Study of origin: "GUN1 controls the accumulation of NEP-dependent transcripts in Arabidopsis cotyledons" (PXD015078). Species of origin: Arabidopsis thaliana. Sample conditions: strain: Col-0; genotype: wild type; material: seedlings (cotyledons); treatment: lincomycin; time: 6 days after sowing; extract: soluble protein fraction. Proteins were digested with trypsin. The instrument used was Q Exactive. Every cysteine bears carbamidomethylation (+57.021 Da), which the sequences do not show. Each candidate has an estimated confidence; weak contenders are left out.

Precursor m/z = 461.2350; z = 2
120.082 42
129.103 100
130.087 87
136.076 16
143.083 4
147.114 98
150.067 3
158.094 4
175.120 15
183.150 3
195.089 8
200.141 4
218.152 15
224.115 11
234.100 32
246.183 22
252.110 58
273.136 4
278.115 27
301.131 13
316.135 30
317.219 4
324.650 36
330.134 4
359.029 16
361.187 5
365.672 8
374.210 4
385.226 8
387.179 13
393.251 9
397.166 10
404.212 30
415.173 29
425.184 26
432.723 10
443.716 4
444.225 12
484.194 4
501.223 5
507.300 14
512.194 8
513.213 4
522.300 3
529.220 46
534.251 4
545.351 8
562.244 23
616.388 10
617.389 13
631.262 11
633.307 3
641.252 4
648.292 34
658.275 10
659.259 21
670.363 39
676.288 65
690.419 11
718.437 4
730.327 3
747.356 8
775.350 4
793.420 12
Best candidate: GGHYNFVK
Assignment confidence: 99%
Close rivals: none close
Modifications: none | Mass error: +5.4 ppm | Cleavages seen: 7 of 7 | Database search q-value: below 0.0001
Assignments:
147.114	y1
246.183	y2
393.251	y3
507.300	y4
670.363	y5
404.212	y6(2+)
432.723	y7(2+)
252.110	b3
415.173	b4
529.220	b5
676.288	b6
775.350	b7
129.103	y1-18
130.087	y1-17
234.100	b3-18
397.166	b4-18
512.194	b5-17
658.275	b6-18
659.259	b6-17
330.134	b6-17(2+)
224.115	a3
387.179	a4
501.223	a5
648.292	a6
747.356	a7
195.089	GH internal
273.136	HY-28 internal
278.115	YN internal
301.131	HY internal
361.187	NFV internal
425.184	YNF internal
562.244	HYNF internal
120.082	Imm-F
136.076	Imm-Y